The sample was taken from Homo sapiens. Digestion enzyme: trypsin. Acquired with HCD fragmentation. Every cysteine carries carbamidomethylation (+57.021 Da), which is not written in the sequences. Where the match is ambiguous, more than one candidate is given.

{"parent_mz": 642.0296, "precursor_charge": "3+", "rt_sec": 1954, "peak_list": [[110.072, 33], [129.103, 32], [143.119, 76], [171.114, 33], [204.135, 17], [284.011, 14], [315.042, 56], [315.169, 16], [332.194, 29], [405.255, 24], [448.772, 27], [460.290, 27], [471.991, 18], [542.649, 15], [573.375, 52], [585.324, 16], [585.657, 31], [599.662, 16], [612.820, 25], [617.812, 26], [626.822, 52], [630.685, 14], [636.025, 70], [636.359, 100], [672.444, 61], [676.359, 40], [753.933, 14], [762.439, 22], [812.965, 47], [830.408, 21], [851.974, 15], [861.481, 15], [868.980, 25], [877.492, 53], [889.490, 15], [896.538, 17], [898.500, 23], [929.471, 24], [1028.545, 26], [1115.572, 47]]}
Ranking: {"GLETGSREVVSHVIKQGK": 0.99}
Explained intensity: 85%; Organism: Homo sapiens; Measured neutral mass: 1923.067 Da; Residues whose order the peaks leave open: G1-L2, G5-E8
Fragment annotation:
p-NH3^3+	636.359
a2	143.119
p-H2O^3+	636.025
y6	672.444
y16^2+	877.492
b12^2+	626.822
y5	573.375
b11	1115.572
y15^2+	812.965
b13^2+	676.359
imm. H	110.072
b2	171.114
y1-H2O	129.103
y16^3+ 13C	585.657
y3	332.194
y8^2+	448.772
y4	460.290
b12-H2O^2+	617.812
b10	1028.545
y16-NH3^2+	868.980
y7^2+	405.255
b9	929.471
y14^2+	762.439
b8	830.408
y8	896.538
y2	204.135
y3-NH3	315.169
y16^3+	585.324
b16-H2O^2+	851.974
b17^2+	889.490
y14-NH3^2+	753.933